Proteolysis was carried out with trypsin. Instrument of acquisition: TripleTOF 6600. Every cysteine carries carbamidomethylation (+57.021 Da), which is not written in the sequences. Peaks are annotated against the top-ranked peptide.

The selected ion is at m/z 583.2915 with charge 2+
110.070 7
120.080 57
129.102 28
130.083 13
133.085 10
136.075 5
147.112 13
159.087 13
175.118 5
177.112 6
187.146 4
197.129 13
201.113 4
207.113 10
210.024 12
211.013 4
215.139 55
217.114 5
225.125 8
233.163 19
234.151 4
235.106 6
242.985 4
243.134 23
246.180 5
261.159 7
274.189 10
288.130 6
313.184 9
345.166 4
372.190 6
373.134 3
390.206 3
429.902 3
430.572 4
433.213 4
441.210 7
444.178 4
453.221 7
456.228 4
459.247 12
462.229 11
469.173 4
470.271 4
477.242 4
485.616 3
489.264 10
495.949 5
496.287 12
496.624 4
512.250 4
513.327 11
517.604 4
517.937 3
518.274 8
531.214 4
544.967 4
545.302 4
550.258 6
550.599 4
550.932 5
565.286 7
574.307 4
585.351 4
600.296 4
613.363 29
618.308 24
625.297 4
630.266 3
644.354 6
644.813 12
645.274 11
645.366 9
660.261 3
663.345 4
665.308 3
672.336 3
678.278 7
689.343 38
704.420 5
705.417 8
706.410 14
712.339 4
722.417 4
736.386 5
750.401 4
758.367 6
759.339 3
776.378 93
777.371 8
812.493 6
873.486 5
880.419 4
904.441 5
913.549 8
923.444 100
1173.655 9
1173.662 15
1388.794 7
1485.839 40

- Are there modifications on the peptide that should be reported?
  No modification to report.

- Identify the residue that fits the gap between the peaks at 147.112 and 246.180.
  The observed gap, 99.068, agrees with the residue mass of valine (V), 99.068.

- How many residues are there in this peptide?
  Residues: 10.

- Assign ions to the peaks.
  147.112 [y1+ +K], 246.180 [y2+ +V], 489.264 [y4+ +NE], 618.308 [y5+ +E], 689.343 [y6+ +A], 776.378 [y7+ +S], 923.444 [y8+ +F], 462.229 [y8++], 243.134 [b2+ +EI], 390.206 [b3+ +F], 129.102 [y1-H2O+], 600.296 [y5-H2O+], 758.367 [y7-H2O+], 453.221 [y8-H2O++], 225.125 [b2-H2O+], 372.190 [b3-H2O+], 215.139 [a2+], 207.113 [int(FS-CO)], 233.163 [int(IF-CO)], 235.106 [int(FS)], 261.159 [int(IF)], 373.134 [int(ENE)], 120.080 [Imm-F]

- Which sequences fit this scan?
    EIFSAENEVK: confident

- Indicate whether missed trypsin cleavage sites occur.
  Zero.

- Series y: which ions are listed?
  y1, y2, y4, y5, y6, y7 and y8.

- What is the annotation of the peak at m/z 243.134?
  The m/z 243.134 peak is b2+, meaning the first 2 residues (EI), charge 1+.

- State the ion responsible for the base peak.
  Peak m/z 923.444 -> y8+: the last 8 residues (FSAENEVK), charge 1+.